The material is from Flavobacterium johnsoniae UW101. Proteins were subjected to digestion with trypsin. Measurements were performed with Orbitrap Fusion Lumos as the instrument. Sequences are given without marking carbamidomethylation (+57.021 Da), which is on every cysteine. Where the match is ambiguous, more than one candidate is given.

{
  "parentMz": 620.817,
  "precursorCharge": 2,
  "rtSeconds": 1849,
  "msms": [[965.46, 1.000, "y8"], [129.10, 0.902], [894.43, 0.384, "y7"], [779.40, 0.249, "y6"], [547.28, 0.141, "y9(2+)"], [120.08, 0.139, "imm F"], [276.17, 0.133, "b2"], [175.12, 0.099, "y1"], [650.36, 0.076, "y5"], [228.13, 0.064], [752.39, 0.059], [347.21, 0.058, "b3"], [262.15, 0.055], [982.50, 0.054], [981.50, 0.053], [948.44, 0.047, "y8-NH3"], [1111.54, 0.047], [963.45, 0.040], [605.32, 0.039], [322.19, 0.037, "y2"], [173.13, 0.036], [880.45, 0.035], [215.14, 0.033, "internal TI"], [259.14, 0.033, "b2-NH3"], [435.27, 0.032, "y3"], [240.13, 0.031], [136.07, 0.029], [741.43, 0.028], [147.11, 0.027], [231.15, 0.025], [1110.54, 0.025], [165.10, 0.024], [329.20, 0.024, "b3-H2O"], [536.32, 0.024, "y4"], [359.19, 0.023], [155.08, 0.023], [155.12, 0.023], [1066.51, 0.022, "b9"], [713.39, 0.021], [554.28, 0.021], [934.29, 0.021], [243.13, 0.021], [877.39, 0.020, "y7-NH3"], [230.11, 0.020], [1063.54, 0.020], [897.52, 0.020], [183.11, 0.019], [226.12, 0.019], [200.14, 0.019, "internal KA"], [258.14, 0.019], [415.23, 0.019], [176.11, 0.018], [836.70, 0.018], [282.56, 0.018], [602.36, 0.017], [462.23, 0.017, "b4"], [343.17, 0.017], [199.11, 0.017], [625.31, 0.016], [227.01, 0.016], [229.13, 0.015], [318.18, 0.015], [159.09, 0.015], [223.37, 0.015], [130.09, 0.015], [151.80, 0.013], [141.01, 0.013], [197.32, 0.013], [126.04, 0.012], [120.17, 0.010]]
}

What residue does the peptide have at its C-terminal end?
Arginine, R.

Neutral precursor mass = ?
From (m/z − 1.00728) × 2 we get 1239.619 Da.

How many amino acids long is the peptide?
10 residues in total.

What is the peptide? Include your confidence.
FKADENTIFR
Conf.: 99%

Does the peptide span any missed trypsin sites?
1, on the C-terminal side of K2.

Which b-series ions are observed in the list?
b2, b3, b4 and b9.

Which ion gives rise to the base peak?
The identity of the m/z 965.46 peak is y8: the last 8 residues (ADENTIFR), charge 1+.

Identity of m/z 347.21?
m/z 347.21 corresponds to b3, i.e. the first 3 residues (FKA), charge 1+.